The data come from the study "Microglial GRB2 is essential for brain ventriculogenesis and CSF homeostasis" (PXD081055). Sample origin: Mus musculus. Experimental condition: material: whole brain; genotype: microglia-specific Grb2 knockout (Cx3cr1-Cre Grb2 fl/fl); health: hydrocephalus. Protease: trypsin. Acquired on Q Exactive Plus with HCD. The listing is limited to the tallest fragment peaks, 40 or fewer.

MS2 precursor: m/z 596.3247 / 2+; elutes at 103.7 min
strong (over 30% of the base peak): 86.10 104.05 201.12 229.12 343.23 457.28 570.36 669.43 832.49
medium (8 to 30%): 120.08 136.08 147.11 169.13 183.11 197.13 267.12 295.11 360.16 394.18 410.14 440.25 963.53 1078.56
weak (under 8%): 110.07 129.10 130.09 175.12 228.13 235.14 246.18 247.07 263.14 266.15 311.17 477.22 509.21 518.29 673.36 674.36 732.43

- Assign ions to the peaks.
  147.11: y1 +K; 246.18: y2 +V; 343.23: y3 +P; 457.28: y4 +N; 570.36: y5 +L; 669.43: y6 +V; 832.49: y7 +Y; 963.53: y8 +M; 1078.56: y9 +D; 229.12: b2 +LD; 360.16: b3 +M; 129.10: y1-18; 130.09: y1-17; 440.25: y4-17; 201.12: a2; 169.13: internal-PV-28; 197.13: internal-PV; 228.13: internal-LN; 235.14: internal-YV-28; 247.07: internal-DM; 263.14: internal-YV; 267.12: internal-MY-28; 295.11: internal-MY; 311.17: internal-NPV; 394.18: internal-MYV; 410.14: internal-DMY; 509.21: internal-DMYV; 86.10: immonium L/I; 104.05: immonium M; 136.08: immonium Y

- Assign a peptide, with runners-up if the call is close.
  {"LDMYVLNPVK": 0.99}

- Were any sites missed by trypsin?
  It has none.

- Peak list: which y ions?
  y1, y2, y3, y4, y5, y6, y7, y8 and y9.

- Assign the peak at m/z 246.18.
  m/z 246.18 is due to y2, that is, the last 2 residues (VK), charge 1+.